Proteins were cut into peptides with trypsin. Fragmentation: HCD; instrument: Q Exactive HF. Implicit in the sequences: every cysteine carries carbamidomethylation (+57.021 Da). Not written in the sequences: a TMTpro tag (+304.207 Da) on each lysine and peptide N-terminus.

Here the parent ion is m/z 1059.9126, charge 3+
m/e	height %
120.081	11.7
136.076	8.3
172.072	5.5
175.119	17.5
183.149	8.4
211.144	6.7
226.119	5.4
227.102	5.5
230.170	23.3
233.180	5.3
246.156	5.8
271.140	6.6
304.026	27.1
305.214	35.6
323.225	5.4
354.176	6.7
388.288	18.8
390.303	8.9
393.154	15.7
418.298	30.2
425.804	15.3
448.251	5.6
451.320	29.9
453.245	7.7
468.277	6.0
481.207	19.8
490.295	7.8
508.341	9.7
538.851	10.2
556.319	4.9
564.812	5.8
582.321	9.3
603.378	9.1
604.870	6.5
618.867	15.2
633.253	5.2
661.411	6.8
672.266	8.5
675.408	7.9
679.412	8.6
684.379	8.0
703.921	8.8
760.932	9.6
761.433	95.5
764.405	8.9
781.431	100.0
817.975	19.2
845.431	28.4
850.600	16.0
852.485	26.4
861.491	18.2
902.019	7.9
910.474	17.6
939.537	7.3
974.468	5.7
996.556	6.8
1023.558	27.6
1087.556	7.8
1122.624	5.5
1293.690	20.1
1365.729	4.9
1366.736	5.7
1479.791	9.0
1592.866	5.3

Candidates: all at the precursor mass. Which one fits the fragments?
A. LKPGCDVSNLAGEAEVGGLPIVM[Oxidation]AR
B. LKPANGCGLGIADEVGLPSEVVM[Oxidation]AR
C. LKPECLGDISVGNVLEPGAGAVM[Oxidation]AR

It's C: LKPECLGDISVGNVLEPGAGAVM[Oxidation]AR.

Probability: 0.98
What each peak is: 781.431 (y9-CH4SO) | 761.433 (b8^2) | 305.214 (cleaved tag) | 418.298 (b1) | 845.431 (y9) | 1023.558 (y11-CH4SO) | 852.485 (b10-H2O^2) | 1293.690 (y14-CH4SO) | 817.975 (b9^2) | 861.491 (b10^2) | 910.474 (y10-CH4SO) | 175.119 (y1) | 850.600 (b2) | 425.804 (b2^2) | 618.867 (b5^2) | 538.851 (b4^2) | 1479.791 (y16-CH4SO) | 390.303 (a1) | 703.921 (b7^2) | 672.266 (int(PECLGD)) | 684.379 (y8-CH4SO) | 675.408 (b6^2) | 902.019 (b11-H2O^2) | 1087.556 (y11) | 453.245 (int(PGAGAV)) | 939.537 (b12^2) | 996.556 (b13^2) | 354.176 (int(PGAGA)) | 271.140 (int(VGN)) | 246.156 (y2) | 974.468 (y10) | 1122.624 (y12-CH4SO) | 226.119 (int(PGA)) | 1592.866 (y17-CH4SO) | 556.319 (y6-CH4SO)